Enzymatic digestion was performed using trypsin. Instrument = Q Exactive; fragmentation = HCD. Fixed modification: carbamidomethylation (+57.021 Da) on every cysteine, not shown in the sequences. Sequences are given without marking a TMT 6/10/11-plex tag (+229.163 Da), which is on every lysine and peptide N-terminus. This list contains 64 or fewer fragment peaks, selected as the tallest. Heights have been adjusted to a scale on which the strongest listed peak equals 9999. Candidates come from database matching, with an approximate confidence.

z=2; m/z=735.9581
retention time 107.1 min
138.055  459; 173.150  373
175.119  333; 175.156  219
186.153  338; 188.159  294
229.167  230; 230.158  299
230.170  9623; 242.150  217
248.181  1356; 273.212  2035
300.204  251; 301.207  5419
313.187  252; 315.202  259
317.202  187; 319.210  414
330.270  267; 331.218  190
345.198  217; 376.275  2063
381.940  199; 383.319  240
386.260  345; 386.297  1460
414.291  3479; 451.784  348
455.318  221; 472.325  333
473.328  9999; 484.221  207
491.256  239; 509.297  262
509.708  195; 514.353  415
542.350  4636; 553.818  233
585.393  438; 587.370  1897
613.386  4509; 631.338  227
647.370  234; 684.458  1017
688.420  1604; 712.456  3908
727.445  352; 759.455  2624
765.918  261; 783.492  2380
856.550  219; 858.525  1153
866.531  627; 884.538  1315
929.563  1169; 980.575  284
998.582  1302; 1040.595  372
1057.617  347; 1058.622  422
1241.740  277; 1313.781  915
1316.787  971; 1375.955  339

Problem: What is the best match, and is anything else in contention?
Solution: AIQAVATNPK
Chance of being right: 99%

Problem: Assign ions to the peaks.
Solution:
376.275,y1
473.328,y2
587.370,y3
688.420,y4
759.455,y5
858.525,y6
929.563,y7
1057.617,y8
301.207,b1
414.291,b2
542.350,b3
613.386,b4
712.456,b5
783.492,b6
884.538,b7
998.582,b8
455.318,y2-H2O
1040.595,y8-NH3
866.531,b7-H2O
980.575,b8-H2O
273.212,a1
386.297,a2
514.353,a3
585.393,a4
684.458,a5
856.550,a7
727.445,prec-NH3²⁺
242.150,int(IQ)
313.187,int(IQA)
230.170,intact tag
1058.622,y8 isotope

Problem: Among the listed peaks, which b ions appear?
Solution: b1, b2, b3, b4, b5, b6, b7 and b8.

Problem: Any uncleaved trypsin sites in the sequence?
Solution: None.

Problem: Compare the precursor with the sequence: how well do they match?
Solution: The m/z calculates to 735.9559, so the error is +3.0 ppm.